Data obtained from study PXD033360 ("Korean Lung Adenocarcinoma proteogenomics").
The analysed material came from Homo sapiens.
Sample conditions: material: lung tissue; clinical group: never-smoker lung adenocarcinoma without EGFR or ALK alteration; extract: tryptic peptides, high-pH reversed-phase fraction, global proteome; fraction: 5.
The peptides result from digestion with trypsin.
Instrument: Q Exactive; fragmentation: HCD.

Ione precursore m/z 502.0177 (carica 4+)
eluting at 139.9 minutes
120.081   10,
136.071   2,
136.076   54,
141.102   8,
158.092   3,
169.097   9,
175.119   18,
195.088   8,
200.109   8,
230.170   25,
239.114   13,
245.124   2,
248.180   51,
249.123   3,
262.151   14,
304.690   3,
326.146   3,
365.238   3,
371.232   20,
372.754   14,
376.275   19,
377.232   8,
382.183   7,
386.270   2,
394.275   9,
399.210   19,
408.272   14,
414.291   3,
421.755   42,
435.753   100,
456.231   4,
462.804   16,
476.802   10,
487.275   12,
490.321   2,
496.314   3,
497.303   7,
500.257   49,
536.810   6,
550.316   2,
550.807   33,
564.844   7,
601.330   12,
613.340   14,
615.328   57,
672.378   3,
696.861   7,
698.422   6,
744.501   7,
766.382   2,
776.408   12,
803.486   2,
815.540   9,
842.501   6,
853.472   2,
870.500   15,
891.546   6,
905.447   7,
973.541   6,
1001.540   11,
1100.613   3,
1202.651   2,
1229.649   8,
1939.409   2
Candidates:
1. (+229.16)-RAGLNEMVEYITHSR [99%]
Chemical formula: C83[13C]4H142N25[15N]O26S
Error: +0.2 ppm
Explained intensity: 62%
Cleavages seen: 11 of 14
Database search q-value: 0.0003
Protein match: Serine/threonine-protein phosphatase 2A 56 kDa regulatory subunit delta isoform (PPP2R5D, Q14738)
Organism: Homo sapiens
Annotated peaks:
immonium Y 136.076
y1-17 158.092
y1 175.119
y3^2 200.109
cleaved tag 230.170
int TH 239.114
y2-17 245.124
y2 262.151
int THS 326.146
b5^2 371.232
y3-17 382.183
b1 386.270
y3 399.210
b6^2 435.753
b3-18 496.314
b3-17 497.303
y4 500.257
b8^2 550.807
y5 613.340
b9^2 615.328
b10^2 696.861
y6 776.408
a6 842.501
b6-17 853.472
b6 870.500
y7 905.447
a7 973.541
b7 1001.540
b8 1100.613
b9 1229.649